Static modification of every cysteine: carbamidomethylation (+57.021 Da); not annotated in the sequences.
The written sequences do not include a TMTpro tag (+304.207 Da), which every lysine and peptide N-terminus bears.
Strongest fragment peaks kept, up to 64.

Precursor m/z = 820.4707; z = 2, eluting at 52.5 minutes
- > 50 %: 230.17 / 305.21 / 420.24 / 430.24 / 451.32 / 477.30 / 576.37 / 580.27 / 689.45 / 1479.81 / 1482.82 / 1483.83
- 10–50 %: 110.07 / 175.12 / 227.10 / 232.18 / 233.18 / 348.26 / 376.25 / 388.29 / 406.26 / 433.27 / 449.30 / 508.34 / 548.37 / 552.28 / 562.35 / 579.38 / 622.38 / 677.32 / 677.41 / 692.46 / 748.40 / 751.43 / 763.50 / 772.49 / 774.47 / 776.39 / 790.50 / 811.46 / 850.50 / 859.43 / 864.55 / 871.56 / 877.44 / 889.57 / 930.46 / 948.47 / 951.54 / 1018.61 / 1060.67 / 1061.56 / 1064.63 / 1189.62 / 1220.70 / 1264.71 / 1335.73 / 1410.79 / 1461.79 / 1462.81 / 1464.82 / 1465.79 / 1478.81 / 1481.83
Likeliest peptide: DCPVTALQK [99%]
Mods: only the fixed ones
Molecular formula: C59[13C]14H124N14[15N]4O21S
Calculated mass: 1638.9260 Da
Error: +0.5 ppm
Explained intensity: 39%
Bond coverage: 8 of 8
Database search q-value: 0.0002
Observed mass: 1638.927 Da
Matched peaks: 451.32 y1; 579.38 y2; 692.46 y3; 763.50 y4; 864.55 y5; 1060.67 y7; 1220.70 y8; 420.24 b1; 580.27 b2; 677.32 b3; 776.39 b4; 877.44 b5; 948.47 b6; 1061.56 b7; 1189.62 b8; 562.35 y2-NH3; 859.43 b5-H2O; 930.46 b6-H2O; 552.28 a2; 748.40 a4; 811.46 parent-H2O++; 305.21 tag ion

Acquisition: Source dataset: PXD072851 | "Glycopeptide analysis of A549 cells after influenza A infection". The sample: organism: Homo sapiens; influenza A virus; strain: A549; material: cells; fraction: F14. The digesting enzyme was trypsin. Tandem mass spectra were obtained by HCD.